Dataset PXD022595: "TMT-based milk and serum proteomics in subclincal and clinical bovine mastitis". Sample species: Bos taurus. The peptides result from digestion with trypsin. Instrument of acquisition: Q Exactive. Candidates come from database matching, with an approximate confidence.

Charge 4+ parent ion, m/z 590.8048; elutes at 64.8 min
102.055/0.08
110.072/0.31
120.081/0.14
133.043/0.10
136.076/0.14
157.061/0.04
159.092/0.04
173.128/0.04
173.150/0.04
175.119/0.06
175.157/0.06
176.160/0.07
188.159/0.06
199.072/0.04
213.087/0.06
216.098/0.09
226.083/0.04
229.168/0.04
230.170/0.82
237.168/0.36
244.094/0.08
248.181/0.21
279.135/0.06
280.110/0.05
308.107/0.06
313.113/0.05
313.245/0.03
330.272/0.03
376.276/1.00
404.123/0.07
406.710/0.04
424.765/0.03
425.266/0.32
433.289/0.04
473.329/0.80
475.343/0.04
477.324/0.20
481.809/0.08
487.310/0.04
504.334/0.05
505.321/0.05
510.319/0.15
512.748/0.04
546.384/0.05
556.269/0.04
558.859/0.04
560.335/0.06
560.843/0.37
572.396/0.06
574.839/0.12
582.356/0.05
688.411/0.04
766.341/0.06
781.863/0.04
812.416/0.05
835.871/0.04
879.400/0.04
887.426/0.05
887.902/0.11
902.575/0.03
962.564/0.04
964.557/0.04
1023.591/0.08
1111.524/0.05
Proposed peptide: NEC(cam)FLSHK(tmt)DDSPDLPK(tmt) (80%)
Precursor neutral mass: 2359.190 Da
Ion assignments: imm. E at 102.06, imm. H at 110.07, imm. F at 120.08, imm. C(cam) at 133.04, int PD at 213.09, a2 at 216.10, b2-H2O at 226.08, intact tag at 230.17, y2++ at 237.17, b2 at 244.09, int C(cam)F-CO at 280.11, int C(cam)F at 308.11, y1 at 376.28, b3 at 404.12, y2 at 473.33, int SHK(tmt) at 582.36, b11++ at 781.86, b13++ at 887.90